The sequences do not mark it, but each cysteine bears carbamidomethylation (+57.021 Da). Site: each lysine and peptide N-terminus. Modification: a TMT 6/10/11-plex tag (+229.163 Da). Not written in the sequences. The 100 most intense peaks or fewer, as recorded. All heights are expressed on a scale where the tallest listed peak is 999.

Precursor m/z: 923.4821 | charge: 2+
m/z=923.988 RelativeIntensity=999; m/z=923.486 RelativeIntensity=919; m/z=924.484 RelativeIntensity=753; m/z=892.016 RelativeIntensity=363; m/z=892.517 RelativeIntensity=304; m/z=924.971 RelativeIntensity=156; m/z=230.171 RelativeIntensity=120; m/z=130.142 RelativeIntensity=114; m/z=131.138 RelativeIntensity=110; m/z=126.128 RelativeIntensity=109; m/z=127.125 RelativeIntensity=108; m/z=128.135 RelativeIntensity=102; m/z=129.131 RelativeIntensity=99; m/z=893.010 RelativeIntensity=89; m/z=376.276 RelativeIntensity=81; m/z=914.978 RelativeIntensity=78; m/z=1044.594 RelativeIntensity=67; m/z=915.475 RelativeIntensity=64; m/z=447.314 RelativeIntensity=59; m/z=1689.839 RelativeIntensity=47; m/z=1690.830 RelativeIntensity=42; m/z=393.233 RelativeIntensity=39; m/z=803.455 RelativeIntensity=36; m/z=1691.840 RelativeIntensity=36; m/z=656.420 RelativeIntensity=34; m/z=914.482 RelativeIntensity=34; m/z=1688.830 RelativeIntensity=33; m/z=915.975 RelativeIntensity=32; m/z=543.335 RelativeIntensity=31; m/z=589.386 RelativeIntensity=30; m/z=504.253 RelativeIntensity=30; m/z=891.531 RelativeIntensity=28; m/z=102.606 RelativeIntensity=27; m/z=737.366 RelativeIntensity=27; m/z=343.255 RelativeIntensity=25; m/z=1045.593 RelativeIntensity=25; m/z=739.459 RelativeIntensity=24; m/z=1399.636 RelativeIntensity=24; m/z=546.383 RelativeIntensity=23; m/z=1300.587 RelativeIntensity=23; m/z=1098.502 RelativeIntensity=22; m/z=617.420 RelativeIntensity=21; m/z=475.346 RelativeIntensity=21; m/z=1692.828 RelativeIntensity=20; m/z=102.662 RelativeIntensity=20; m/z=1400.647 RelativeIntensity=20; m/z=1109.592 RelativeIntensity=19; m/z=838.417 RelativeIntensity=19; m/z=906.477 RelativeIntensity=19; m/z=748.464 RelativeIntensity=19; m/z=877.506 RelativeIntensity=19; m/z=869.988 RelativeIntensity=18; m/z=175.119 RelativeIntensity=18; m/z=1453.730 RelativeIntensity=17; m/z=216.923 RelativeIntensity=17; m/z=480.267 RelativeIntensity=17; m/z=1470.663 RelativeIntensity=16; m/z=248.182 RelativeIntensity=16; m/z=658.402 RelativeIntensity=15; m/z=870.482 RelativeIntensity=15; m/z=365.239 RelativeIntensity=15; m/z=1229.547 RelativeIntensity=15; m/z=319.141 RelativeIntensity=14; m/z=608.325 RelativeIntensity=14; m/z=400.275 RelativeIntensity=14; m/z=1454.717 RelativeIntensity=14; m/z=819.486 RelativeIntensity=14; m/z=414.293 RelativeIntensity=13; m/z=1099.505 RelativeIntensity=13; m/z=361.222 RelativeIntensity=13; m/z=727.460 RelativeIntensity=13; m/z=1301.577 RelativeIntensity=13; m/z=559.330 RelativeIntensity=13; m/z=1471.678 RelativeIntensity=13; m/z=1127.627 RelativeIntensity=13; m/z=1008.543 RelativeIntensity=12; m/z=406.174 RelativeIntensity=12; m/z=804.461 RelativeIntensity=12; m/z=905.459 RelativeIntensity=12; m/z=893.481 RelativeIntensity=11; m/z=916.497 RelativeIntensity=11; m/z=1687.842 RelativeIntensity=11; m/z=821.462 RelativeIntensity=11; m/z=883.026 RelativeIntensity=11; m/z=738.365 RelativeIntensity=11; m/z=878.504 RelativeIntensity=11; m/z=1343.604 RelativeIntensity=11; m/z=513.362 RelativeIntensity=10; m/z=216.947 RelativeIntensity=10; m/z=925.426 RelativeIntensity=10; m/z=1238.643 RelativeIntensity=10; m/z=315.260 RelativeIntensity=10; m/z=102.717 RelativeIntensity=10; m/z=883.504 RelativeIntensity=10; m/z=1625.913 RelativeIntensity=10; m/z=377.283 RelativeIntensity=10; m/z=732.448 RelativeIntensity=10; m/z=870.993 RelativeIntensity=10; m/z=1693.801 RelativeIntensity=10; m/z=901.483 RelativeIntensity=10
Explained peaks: y1 +K = 376.28, y2 +A = 447.31, y3 +V = 546.38, y4 +A = 617.42, y5 +M = 748.46, y6 +E = 877.51, y7 +M = 1008.54, y8 +T = 1109.59, y9 +E = 1238.64, y11 +SQ = 1453.73, b1 +Y = 393.23, b2 +S = 480.27, b3 +Q = 608.33, b4 +E = 737.37, b5 +T = 838.42, b7 +ME = 1098.50, b8 +M = 1229.55, b9 +A = 1300.59, b10 +V = 1399.64, b11 +A = 1470.66, a1 = 365.24, p-H2O 2+ = 914.48, p-NH3 2+ = 914.98, p 2+ = 923.49, whole tag = 230.17, tag reporter = 126.13, tag reporter = 127.13, tag reporter = 128.14, tag reporter = 129.13, tag reporter = 130.14, tag reporter = 131.14, b4 M+1 = 738.37, y6 M+1 = 878.50, p-NH3 2+ M+1 = 915.48, p-NH3 2+ M+2 = 915.98, p 2+ M+1 = 923.99, p 2+ M+2 = 924.48, b7 M+1 = 1099.51, b10 M+1 = 1400.65, b11 M+1 = 1471.68
Rank 1: YSQETMEMAVAK
Match confidence: 0.99
Modified residues: only the fixed ones
Molecular formula: C74[13C]8H134N16[15N]2O25S2
Theoretical neutral mass: 1844.9418 Da
Precursor error: +4.2 ppm
Measured neutral mass: 1844.950 Da
Residues the ladder does not order: none
Probably co-isolated: IAELM[Oxidation]PGASGAEVK, charge 2, m/z 924.02; its peaks: b2 = 414.29, y2 = 475.35, b3 = 543.34, b4 = 656.42, y5 = 732.45, b5 = 803.46, y9 = 1044.59

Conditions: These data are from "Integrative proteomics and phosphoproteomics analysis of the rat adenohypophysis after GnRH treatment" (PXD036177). Sample origin: Rattus norvegicus. Recorded for this sample: material: adenohypophysis; multiplexed conditions: negative control and GnRH (gonadorelin) treated. Cleaved with trypsin. Measured on Q Exactive HF (HCD).